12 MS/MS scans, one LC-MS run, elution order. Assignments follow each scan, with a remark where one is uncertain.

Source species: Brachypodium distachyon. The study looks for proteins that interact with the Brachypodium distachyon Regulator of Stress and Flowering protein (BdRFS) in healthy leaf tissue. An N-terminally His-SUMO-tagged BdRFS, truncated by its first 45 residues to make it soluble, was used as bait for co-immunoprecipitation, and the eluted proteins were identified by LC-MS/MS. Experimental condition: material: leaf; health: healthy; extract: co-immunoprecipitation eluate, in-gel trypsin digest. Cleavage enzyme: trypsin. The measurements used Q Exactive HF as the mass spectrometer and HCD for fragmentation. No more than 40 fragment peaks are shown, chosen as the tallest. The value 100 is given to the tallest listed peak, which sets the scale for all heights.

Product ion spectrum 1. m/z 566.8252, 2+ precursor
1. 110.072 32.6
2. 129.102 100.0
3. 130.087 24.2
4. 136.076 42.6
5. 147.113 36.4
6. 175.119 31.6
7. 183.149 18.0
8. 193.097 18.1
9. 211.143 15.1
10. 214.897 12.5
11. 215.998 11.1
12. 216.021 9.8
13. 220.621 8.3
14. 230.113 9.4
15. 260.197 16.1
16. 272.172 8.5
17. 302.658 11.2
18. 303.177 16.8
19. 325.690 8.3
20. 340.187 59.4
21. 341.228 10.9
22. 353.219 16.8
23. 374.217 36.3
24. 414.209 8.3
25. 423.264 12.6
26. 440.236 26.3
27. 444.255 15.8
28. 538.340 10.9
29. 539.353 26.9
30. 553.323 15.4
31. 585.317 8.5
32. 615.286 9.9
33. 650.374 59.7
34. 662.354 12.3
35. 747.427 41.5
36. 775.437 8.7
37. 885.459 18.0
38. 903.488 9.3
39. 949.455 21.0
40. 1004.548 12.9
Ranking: {"KTQIVMDAVK": "fairly high"}
Theoretical neutral mass: 1131.6322 Da; Bonds covered: 5 of 9; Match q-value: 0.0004; Protein: Uncharacterized protein (LOC100842383, I1GMY3); Residues whose order the peaks leave open: V5-V9
Labelled peaks: 129.102 [y1-H2O], 130.087 [y1-NH3], 147.113 [y1], 662.354 [y6], 775.437 [y7], 903.488 [y8], 1004.548 [y9]

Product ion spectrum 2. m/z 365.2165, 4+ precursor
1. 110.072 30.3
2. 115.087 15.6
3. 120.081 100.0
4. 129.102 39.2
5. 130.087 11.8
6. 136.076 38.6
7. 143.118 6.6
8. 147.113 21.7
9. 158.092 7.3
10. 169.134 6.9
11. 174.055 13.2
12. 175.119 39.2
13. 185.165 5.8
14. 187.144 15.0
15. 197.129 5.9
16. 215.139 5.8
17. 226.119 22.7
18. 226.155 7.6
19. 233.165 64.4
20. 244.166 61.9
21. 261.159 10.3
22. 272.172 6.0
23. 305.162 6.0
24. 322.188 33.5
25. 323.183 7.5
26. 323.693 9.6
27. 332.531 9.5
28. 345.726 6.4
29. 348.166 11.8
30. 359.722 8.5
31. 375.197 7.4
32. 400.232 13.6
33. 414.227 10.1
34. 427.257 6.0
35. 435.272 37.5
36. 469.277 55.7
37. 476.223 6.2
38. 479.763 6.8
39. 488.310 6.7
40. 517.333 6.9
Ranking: {"RLEKHYPVLFR": "fairly high"}
Theoretical neutral mass: 1456.8303 Da; Bonds covered: 4 of 10; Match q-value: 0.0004; Protein: Glycine cleavage system P protein (LOC100845191, I1HQW3); Residues whose order the peaks leave open: R1-Y6, P7-V8
Labelled peaks: 110.072 [immonium H], 120.081 [immonium F], 136.076 [immonium Y], 158.092 [y1-NH3], 175.119 [y1], 305.162 [y2-NH3], 322.188 [y2], 323.693 [b5-H2O^2], 414.227 [b6^2], 435.272 [y3]

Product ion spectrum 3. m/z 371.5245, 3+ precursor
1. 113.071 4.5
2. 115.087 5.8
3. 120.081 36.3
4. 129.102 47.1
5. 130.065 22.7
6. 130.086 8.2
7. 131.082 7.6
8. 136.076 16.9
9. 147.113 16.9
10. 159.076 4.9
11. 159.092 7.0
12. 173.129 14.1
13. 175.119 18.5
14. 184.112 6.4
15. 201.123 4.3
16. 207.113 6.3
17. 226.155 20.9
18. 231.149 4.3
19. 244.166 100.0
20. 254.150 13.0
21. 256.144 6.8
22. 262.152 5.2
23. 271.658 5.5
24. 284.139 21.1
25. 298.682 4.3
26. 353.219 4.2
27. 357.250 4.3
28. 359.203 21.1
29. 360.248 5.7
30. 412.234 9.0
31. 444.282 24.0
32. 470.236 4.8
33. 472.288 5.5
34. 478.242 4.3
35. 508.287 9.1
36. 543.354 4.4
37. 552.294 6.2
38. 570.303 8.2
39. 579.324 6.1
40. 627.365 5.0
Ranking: {"KMAFFEPSR": "high"}
Theoretical neutral mass: 1111.5485 Da; Bonds covered: 4 of 8; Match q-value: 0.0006; Protein: sulfate adenylyltransferase (BRADI_5g01950v3, I1IVU3); Residues whose order the peaks leave open: K1-F4, F5-E6
Labelled peaks: 120.081 [immonium F], 175.119 [y1], 262.152 [y2], 359.203 [y3], 470.236 [y4-H2O], 478.242 [b4]

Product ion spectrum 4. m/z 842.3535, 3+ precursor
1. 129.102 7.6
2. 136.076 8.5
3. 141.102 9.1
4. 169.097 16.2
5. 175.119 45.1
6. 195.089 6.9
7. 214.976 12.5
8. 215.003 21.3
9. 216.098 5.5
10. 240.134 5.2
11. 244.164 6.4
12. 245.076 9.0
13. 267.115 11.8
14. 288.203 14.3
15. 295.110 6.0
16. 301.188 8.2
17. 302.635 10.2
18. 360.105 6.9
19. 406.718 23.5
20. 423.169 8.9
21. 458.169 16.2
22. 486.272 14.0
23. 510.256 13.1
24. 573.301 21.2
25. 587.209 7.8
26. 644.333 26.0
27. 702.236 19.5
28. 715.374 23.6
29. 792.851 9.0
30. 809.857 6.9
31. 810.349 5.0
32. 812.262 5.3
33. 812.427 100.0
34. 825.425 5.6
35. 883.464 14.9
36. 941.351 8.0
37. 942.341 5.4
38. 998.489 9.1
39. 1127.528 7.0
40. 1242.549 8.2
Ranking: {"MYQGAGADM(+15.99)PGGMDEDAPAASGGAGPK": "high"}
Theoretical neutral mass: 2524.0305 Da; Bonds covered: 14 of 26; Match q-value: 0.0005; Protein: Uncharacterized protein (LOC100825082, I1GLJ6); Residues whose order the peaks leave open: M1-Y2, G4-M9, P10-M13, G22-A24, P26-K27
Labelled peaks: 129.102 [y1-H2O], 136.076 [immonium Y], 141.102 [int. AP-CO], 169.097 [int. AP], 216.098 [int. ASG], 240.134 [int. APA], 244.164 [y2], 245.076 [int. DE], 267.115 [a2], 295.110 [b2], 301.188 [y3], 360.105 [int. DED], 406.718 [y10^2], 423.169 [b3], 458.169 [int. PGGMD], 486.272 [y6], 573.301 [y7], 587.209 [int. PGGMDE], 644.333 [y8], 715.374 [y9], 792.851 [y18^2], 812.427 [y10], 883.464 [y11], 941.351 [b9], 998.489 [y12], 1127.528 [y13], 1242.549 [y14]

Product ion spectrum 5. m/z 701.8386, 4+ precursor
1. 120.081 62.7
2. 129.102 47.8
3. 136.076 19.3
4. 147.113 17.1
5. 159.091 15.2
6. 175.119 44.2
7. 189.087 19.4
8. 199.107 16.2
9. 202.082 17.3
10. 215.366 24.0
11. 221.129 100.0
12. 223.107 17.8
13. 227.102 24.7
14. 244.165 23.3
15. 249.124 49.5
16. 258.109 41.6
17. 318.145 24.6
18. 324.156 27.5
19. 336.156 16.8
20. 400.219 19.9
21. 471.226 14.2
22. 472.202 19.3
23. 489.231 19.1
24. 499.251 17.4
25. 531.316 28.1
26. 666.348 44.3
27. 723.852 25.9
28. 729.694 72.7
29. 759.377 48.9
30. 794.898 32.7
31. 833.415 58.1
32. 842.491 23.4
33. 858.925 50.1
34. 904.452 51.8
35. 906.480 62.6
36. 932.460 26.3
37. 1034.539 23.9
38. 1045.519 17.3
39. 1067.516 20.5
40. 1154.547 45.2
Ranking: {"STSNVEPPEFGAAADGDADRNMVLGKR": "fairly high"}
Theoretical neutral mass: 2803.3195 Da; Bonds covered: 11 of 26; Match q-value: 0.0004; Protein: phosphoglucomutase (alpha-D-glucose-1,6-bisphosphate-dependent) (LOC100841901, A0A0Q3JNU4); Residues whose order the peaks leave open: S1-T2, S3-V5, P8-E9, G11-A12, G16-K26
Labelled peaks: 120.081 [immonium F], 175.119 [y1], 189.087 [b2], 199.107 [int. EP-CO], 202.082 [int. SN], 227.102 [int. EP], 258.109 [b3-H2O], 324.156 [int. EPP], 471.226 [b5-H2O], 472.202 [b5-NH3], 489.231 [b5], 666.348 [y12^2], 723.852 [y13^2], 729.694 [y21^3], 759.377 [y14^2], 794.898 [y15^2], 858.925 [y17^2], 932.460 [y18^2], 1045.519 [y20^2]

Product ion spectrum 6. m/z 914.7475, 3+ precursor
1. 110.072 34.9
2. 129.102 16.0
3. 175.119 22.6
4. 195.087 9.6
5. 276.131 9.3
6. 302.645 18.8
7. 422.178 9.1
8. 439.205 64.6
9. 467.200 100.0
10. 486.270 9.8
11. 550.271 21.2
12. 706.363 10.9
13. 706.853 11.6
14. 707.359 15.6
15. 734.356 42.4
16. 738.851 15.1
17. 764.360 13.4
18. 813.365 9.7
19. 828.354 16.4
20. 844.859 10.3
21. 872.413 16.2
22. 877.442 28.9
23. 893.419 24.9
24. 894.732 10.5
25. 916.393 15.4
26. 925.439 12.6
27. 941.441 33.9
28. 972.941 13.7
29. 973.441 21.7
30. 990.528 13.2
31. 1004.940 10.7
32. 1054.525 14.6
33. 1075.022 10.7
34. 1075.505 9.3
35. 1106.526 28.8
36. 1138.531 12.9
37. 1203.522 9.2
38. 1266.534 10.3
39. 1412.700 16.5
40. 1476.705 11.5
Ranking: {"ANSGHPGLPM(+15.99)GC(+57.02)APMGHILYDEVM(+15.99)R": "fairly high"}
Theoretical neutral mass: 2741.2182 Da; Bonds covered: 8 of 24; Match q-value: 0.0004; Protein: transketolase (LOC100837200, I1H1V5); Residues whose order the peaks leave open: A1-H5, P6-L8, P9-A13, P14-H17, Y20-D21, E22-M24
Labelled peaks: 110.072 [immonium H], 175.119 [y1], 195.087 [int. GH], 439.205 [a5], 467.200 [b5], 486.270 [y4-CH4SO], 550.271 [y4], 706.363 [a8], 706.853 [y12-CH4SO^2], 707.359 [y12-CH4SO^2 13C], 734.356 [b8], 738.851 [y12^2], 764.360 [y6-CH4SO], 828.354 [y6], 844.859 [b17^2], 877.442 [y7-CH4SO], 893.419 [prec-CH4SO^3], 941.441 [y7], 972.941 [y17-CH4SO^2], 973.441 [y17-CH4SO^2 13C], 990.528 [y8-CH4SO], 1004.940 [y17^2], 1054.525 [y8], 1106.526 [y20-CH4SO^2], 1138.531 [y20^2], 1266.534 [b13], 1412.700 [y12-CH4SO], 1476.705 [y12]

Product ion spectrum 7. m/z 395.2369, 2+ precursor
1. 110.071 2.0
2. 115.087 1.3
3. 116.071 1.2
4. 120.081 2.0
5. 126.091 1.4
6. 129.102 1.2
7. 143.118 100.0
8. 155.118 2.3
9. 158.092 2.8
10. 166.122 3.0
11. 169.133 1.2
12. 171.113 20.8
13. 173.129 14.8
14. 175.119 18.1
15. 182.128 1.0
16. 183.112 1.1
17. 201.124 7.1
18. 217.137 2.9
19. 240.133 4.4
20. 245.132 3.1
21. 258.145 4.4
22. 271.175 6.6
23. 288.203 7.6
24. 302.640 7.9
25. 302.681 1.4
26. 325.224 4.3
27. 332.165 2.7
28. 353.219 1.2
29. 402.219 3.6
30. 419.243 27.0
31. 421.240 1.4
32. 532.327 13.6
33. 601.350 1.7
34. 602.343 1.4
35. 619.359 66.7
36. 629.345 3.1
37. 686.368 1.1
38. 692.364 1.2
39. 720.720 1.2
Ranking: {"GLSLMLR": "fairly high"}
Theoretical neutral mass: 788.4578 Da; Bonds covered: 5 of 6; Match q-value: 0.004; Protein: Peptidase M16C associated domain-containing protein (LOC100836872, I1IEX5); Residues whose order the peaks leave open: G1-L2
Labelled peaks: 143.118 [a2], 158.092 [y1-NH3], 171.113 [b2], 173.129 [int. LS-CO], 175.119 [y1], 183.112 [int. LS-H2O], 201.124 [int. LS], 217.137 [int. LM-CO], 240.133 [b3-H2O], 245.132 [int. LM], 258.145 [b3], 271.175 [y2-NH3], 288.203 [y2], 332.165 [int. SLM], 353.219 [b4-H2O], 402.219 [y3-NH3], 419.243 [y3], 532.327 [y4], 601.350 [y5-H2O], 619.359 [y5]

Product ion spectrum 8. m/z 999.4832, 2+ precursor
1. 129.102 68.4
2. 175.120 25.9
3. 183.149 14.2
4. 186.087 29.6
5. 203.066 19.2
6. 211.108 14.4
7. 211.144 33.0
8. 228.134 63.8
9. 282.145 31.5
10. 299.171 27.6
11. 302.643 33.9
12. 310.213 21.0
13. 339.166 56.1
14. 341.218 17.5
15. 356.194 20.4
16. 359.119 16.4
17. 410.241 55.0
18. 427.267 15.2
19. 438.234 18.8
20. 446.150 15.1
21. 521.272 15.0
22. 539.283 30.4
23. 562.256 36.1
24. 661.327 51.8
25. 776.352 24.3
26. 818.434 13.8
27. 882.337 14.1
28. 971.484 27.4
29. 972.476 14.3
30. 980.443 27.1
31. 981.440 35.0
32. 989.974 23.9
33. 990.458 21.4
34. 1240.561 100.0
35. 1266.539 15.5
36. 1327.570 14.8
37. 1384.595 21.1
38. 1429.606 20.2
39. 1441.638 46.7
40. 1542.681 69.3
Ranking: {"QGLGVTGGSPYGFDVGNSER at M+1": "fairly high"}
Theoretical neutral mass: 1995.9286 Da; Bonds covered: 12 of 19; Residues whose order the peaks leave open: Q1-G2, G8-S9, P10-Y11, G12-F13, G16-E19
Labelled peaks: 175.120 [y1], 186.087 [b2], 228.134 [int. GLG], 282.145 [b3-NH3], 299.171 [b3], 339.166 [b4-NH3], 356.194 [b4], 438.234 [b5-NH3], 539.283 [b6-NH3], 562.256 [y5], 661.327 [y6], 776.352 [y7], 980.443 [y9], 981.440 [y9 13C], 989.974 [prec-H2O^2], 990.458 [prec-NH3^2], 1240.561 [y11], 1384.595 [y13], 1441.638 [y14], 1542.681 [y15]

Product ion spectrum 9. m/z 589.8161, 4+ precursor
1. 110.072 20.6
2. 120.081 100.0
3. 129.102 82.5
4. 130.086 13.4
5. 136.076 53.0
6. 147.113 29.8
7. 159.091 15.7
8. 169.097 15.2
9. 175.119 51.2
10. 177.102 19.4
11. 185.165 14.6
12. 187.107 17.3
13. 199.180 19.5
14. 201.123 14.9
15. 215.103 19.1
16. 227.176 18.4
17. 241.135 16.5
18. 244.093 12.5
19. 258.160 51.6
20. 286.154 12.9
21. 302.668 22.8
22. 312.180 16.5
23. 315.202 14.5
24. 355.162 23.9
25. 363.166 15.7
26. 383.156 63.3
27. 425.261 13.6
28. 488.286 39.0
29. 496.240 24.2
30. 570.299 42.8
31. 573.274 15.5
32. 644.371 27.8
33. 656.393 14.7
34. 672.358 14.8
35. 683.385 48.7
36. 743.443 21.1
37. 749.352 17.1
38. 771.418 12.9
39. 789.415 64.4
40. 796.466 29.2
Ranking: {"VDAIKDTLENEEQKVGAEIVR": "low"}
Labelled peaks: 175.119 [y1], 187.107 [a2], 215.103 [b2], 644.371 [y6], 743.443 [y7]

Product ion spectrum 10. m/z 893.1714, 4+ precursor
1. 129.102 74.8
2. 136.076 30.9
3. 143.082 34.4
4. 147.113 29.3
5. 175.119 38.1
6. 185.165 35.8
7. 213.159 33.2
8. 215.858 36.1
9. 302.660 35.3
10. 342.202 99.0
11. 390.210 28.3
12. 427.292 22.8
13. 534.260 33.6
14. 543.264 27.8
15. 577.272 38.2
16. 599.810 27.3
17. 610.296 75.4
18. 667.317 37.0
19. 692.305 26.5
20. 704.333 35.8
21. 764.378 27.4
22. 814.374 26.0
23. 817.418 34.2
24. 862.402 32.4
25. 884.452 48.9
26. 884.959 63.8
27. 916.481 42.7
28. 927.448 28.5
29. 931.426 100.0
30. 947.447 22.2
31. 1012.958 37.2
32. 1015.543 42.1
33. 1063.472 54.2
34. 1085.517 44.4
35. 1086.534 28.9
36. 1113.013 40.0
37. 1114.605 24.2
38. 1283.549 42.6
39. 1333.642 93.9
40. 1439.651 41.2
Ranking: {"AAEANKDNLSALM(+15.99)VTYPSTHGVYEEGIDEIC(+57.02)R": "fairly high"}
Theoretical neutral mass: 3568.6450 Da; Bonds covered: 15 of 31; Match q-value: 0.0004; Protein: Glycine cleavage system P protein (LOC100845191, I1HQW3); Residues whose order the peaks leave open: E3-N8, S10-A11, P17-H20, G21-V22, Y23-E25, G26-I27, E29-C31
Labelled peaks: 136.076 [immonium Y], 143.082 [b2], 175.119 [y1], 534.260 [b11-H2O^2], 543.264 [b11^2], 577.272 [y4], 599.810 [b12^2], 692.305 [y5], 764.378 [b15-H2O^2], 814.374 [b8], 862.402 [y7], 927.448 [b9], 931.426 [y16^2], 1012.958 [y17^2], 1063.472 [y18^2], 1085.517 [b11], 1113.013 [y19^2], 1283.549 [y10], 1439.651 [y12]

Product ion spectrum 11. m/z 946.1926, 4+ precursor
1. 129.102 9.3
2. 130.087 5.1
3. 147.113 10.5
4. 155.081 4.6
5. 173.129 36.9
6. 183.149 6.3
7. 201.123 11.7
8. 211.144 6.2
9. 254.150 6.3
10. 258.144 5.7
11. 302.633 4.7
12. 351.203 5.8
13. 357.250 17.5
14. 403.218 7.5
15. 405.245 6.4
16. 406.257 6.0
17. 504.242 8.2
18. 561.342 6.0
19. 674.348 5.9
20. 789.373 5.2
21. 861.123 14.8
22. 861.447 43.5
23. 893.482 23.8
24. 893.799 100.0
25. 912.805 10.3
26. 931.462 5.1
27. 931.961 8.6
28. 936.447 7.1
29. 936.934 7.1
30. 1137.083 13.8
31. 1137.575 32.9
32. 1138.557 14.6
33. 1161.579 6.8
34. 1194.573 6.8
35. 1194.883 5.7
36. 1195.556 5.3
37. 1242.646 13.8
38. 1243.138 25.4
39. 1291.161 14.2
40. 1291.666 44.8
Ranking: {"SLGADVAIDYTKENFEDM(+15.99)PEKYDVVFDAVGQGDK": "low"}
Labelled peaks: 129.102 [y1-H2O], 130.087 [y1-NH3], 147.113 [y1], 173.129 [a2], 201.123 [b2], 258.144 [b3], 504.242 [y5], 674.348 [y7], 789.373 [y8], 936.447 [y9]

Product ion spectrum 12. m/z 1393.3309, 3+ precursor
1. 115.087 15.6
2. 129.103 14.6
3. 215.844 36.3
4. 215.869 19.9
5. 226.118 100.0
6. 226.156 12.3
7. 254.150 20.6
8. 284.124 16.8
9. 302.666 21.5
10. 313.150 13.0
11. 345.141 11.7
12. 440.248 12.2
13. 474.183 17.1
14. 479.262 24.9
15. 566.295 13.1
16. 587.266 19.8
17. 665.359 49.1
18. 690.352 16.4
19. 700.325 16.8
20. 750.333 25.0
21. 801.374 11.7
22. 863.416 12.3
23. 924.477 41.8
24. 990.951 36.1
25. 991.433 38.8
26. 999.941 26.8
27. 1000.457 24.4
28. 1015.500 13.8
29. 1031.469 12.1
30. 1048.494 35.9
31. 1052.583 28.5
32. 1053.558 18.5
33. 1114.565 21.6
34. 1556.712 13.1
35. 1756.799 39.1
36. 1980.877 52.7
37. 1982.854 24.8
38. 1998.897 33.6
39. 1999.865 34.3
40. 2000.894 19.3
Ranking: {"ISQEEYLNAPGETFSVTLTVPGTYGFYC(+57.02)EPHAGAGMVGK": "low"}
Labelled peaks: 129.103 [y1-H2O], 226.118 [int. APG], 254.150 [int. VPG], 284.124 [int. PGE], 345.141 [int. SQE], 474.183 [int. SQEE], 587.266 [b5], 690.352 [y8], 750.333 [b6], 863.416 [b7], 924.477 [y10], 990.951 [y19-H2O^2], 991.433 [y19-NH3^2], 999.941 [y19^2], 1031.469 [b9-NH3], 1048.494 [b9], 1556.712 [y30-H2O^2], 1980.877 [y19-H2O], 1998.897 [y19]